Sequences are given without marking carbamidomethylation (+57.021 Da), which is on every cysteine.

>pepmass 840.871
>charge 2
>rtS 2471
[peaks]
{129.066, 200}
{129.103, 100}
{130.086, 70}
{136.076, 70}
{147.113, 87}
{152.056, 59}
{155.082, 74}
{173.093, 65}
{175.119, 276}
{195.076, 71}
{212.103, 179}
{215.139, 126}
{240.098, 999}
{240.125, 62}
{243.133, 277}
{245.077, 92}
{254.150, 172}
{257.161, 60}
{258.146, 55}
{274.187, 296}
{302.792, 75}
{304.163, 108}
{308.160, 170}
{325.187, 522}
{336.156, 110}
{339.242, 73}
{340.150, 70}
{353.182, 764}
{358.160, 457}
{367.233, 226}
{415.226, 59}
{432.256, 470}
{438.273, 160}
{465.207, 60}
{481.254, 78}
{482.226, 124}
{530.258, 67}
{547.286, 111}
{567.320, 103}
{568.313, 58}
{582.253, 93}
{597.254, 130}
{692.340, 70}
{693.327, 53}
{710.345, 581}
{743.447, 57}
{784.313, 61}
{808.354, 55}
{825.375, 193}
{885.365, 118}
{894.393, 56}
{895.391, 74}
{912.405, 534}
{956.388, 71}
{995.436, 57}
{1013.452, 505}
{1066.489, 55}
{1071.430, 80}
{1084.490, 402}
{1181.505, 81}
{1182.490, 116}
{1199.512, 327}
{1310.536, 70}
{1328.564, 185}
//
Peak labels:
y1 147.113
y3 432.256
y4 547.286
y5 710.345
y6 825.375
y7 912.405
y8 1013.452
y9 1084.490
y10 1199.512
y11 1328.564
b2 240.098
b3 353.182
b4 482.226
b5 597.254
y1-H2O 129.103
y1-NH3 130.086
y2-H2O 258.146
y3-NH3 415.226
y4-NH3 530.258
y5-H2O 692.340
y5-NH3 693.327
y6-NH3 808.354
y7-H2O 894.393
y7-NH3 895.391
y8-H2O 995.436
y9-H2O 1066.489
y10-H2O 1181.505
y10-NH3 1182.490
y11-H2O 1310.536
b3-NH3 336.156
a2 212.103
a3 325.187
int(AT-H2O) 155.082
int(AT) 173.093
int(IE-CO) 215.139
int(IE) 243.133
int(ED) 245.077
int(IED-H2O) 340.150
int(IED) 358.160
Imm-Y 136.076
Best match: (pyro)-QQIEDATSDYDREK
Match probability: 99%
Modifications: cyclisation to pyroglutamate on the N-terminus
Formula: C69H105N19O30
Theoretical neutral mass: 1679.7275 Da
Explained intensity: 75%
Protein match: Chaperonin GroEL (groEL, B4EXE2)
Observed mass: 1679.727 Da
Stretches of unproven order: Q1-Q2, R12-E13

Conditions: Organisms in this study: Candida albicans and Proteus mirabilis HI4320. The study asks why coinfection of enterocytes with Candida albicans and Proteus mirabilis causes more host cell damage than either microbe alone. For proteomics, P. mirabilis was grown in plain cell culture medium (KBM) or in Candida-conditioned KBM (CCM) for 5 h. Bacterial pellets (proteome) and supernatants (secretome) were analysed to compare hemolysin HpmA abundance. Sample details: strain: HI4320; medium: KBM cell culture medium; treatment: none (unconditioned medium); time: 5 h. The proteins had been digested by trypsin. Which instrument? Q Exactive HF.